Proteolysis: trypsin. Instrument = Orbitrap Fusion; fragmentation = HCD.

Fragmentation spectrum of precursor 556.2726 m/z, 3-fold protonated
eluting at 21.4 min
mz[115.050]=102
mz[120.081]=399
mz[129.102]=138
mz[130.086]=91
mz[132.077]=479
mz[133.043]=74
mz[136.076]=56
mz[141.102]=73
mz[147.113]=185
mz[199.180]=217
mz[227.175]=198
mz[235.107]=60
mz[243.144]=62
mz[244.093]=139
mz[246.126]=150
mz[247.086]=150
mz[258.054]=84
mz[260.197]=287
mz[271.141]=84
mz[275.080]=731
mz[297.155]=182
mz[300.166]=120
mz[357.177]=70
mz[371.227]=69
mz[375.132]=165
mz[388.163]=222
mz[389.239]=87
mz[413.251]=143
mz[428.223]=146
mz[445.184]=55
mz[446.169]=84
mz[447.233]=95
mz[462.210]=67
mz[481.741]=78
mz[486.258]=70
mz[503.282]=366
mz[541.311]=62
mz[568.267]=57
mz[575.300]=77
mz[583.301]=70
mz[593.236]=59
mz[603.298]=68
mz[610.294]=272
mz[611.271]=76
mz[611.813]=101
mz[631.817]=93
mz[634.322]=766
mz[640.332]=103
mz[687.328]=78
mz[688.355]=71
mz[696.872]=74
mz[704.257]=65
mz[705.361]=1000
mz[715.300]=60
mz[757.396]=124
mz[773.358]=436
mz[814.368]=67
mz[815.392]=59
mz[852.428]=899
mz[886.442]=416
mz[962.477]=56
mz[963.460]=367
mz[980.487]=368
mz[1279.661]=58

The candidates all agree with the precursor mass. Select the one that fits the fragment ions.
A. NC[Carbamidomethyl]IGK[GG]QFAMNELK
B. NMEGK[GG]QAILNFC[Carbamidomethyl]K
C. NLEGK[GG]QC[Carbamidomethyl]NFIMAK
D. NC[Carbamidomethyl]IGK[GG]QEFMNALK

Option A, NC[Carbamidomethyl]IGK[GG]QFAMNELK. For the b and y ions, the match counts are 17 for A, 2 for B, 2 for C and 13 for D.

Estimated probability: 99%
Fragment ions: 120.08 [immonium F] | 129.10 [y1-H2O] | 130.09 [y1-NH3] | 133.04 [immonium C(cam)] | 147.11 [y1] | 243.14 [y4-H2O 2+] | 244.09 [int(NE)] | 247.09 [a2] | 258.05 [b2-NH3] | 260.20 [y2] | 275.08 [b2] | 300.17 [int(GK[GG])] | 357.18 [int(NEL)] | 371.23 [y3-H2O] | 375.13 [int(MNE)] | 388.16 [b3] | 389.24 [y3] | 413.25 [int(IGK[GG])] | 428.22 [int(GK[GG]Q)] | 445.18 [b4] | 446.17 [int(AMNE)] | 481.74 [y8-H2O 2+] | 486.26 [y4-NH3] | 503.28 [y4] | 541.31 [int(IGK[GG]Q)] | 603.30 [y9-NH3 2+] | 611.81 [y9 2+] | 631.82 [y10-NH3 2+] | 634.32 [y5] | 640.33 [y10 2+] | 687.33 [b5] | 688.36 [y11-NH3 2+] | 696.87 [y11 2+] | 705.36 [y6] | 815.39 [b6] | 852.43 [y7] | 962.48 [y8-H2O] | 963.46 [y8-NH3] | 980.49 [y8] | 1279.66 [y10]